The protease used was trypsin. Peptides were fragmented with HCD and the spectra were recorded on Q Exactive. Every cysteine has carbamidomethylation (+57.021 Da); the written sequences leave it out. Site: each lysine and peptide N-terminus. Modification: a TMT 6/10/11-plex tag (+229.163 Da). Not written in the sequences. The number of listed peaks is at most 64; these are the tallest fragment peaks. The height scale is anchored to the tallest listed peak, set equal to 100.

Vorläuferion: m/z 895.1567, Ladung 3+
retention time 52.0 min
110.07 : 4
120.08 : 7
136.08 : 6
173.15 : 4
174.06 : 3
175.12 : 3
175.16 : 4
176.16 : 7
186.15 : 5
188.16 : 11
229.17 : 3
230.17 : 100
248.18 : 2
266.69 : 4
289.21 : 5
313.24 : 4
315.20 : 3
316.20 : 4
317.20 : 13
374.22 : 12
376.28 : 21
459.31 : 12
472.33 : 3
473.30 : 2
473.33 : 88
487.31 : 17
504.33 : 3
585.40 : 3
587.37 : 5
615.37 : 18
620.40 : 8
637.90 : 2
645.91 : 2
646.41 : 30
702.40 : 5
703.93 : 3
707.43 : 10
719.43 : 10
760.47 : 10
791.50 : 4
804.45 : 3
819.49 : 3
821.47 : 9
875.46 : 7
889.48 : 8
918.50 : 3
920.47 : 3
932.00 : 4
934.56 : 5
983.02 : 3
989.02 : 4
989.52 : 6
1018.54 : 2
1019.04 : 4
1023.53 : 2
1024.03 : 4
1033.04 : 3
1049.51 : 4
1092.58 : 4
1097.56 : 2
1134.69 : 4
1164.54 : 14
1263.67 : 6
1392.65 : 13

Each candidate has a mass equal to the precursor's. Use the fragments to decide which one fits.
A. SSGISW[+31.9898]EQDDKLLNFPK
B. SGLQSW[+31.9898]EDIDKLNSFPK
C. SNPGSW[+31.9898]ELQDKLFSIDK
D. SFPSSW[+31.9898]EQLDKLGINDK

Candidate B.

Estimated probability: 90%
Matched peaks:
230.17 → whole tag
473.33 → y2
646.41 → y7++
376.28 → y1
615.37 → b4
487.31 → b3
1164.54 → b8
317.20 → b1
1392.65 → b10
374.22 → b2
459.31 → a3
760.47 → y9++
707.43 → y4
821.47 → y5
620.40 → y3
889.48 → p-NH3+++
875.46 → b11++
120.08 → imm(F)
989.52 → b13++ isotope
702.40 → b5
289.21 → a1
587.37 → a4
934.56 → y6
1024.03 → b14-NH3++
1049.51 → b7
932.00 → b12++
989.02 → b13++
920.47 → b6
703.93 → y8++
804.45 → y5-NH3
585.40 → KLN internal
983.02 → y12-NH3++
1023.53 → b14-H2O++
637.90 → y7-NH3++
1097.56 → b15-NH3++